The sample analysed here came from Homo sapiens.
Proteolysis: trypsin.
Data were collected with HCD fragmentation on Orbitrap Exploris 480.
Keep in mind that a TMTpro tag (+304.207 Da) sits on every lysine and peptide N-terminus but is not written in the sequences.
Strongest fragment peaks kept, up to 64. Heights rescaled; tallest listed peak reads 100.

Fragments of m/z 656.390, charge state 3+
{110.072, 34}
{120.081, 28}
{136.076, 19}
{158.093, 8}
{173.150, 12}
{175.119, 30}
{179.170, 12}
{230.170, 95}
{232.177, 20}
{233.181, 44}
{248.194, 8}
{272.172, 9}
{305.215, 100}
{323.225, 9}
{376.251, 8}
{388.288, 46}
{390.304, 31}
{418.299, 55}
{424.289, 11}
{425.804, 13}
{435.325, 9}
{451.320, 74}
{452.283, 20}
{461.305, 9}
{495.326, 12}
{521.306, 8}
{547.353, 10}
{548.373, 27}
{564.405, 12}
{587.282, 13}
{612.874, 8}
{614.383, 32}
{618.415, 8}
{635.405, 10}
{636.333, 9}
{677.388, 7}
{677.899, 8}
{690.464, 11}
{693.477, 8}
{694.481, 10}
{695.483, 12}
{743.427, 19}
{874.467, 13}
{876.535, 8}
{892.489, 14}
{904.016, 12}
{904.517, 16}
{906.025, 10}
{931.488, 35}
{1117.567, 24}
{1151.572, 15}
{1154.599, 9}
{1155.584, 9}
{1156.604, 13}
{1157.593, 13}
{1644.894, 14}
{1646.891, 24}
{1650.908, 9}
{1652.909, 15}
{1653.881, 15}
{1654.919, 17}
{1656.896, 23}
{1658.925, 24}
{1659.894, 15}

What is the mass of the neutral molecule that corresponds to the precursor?
1966.148 Da, found by subtracting 1.00728 from the m/z and multiplying the difference by 3.

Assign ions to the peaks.
451.320 = y1, 614.383 = y2, 743.427 = y3, 874.467 = y4, 931.488 = y5, 1117.567 = y6, 418.299 = b1, 425.804 = b2^2, 547.353 = b4^2, 612.874 = b5^2, 390.304 = a1, 136.076 = immonium Y, 305.215 = intact tag

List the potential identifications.
#1 LKWGMEYK 0.99

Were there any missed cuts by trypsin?
Number missed: 1, directly after K2.